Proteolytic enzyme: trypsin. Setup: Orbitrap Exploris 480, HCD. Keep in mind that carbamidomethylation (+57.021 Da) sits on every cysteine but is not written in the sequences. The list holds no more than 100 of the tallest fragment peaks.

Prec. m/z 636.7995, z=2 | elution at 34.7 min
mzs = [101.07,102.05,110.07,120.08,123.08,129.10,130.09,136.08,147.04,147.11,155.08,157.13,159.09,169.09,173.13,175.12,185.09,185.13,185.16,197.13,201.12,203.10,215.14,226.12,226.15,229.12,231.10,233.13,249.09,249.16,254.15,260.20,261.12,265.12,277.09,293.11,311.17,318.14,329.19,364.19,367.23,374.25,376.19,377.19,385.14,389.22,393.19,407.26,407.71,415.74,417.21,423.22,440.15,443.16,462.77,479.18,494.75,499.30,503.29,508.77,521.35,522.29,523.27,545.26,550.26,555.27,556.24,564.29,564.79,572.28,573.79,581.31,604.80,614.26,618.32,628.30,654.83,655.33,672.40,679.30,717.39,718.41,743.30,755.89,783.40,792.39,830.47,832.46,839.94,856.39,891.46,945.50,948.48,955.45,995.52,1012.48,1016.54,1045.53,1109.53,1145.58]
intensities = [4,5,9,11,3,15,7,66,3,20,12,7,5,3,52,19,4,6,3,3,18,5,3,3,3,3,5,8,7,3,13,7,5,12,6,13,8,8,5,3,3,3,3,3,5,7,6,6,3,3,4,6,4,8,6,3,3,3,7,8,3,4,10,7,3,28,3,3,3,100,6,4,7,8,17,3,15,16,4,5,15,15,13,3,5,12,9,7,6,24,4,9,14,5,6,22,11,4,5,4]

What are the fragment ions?
y1 (175.12), y4 (614.26), y5 (743.30), y6 (856.39), y7 (955.45), y8 (1012.48), y9 (1109.53), y9 2+ (555.27), b2 (261.12), b3 (318.14), b4 (417.21), y4-CH4SO (550.26), y6-CH4SO (792.39), y7-CH4SO (891.46), y8-CH4SO (948.48), y9-CH4SO (1045.53), y9-CH4SO 2+ (523.27), a2 (233.13), a4 (389.22), prec-CH4SO 2+ (604.80), int PGV (254.15), int PGVL (367.23), int EYM[Oxidation] (440.15), imm(E) (102.05), imm(Y) (136.08)

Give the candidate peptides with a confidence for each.
  YPGVLEYM[Oxidation]ER	confident, 99%

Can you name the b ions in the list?
b2, b3 and b4.

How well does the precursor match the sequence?
Theory gives m/z 636.8001; the error is then -0.9 ppm.

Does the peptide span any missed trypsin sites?
The peptide contains none.

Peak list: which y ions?
y1, y4, y5, y6, y7, y8 and y9.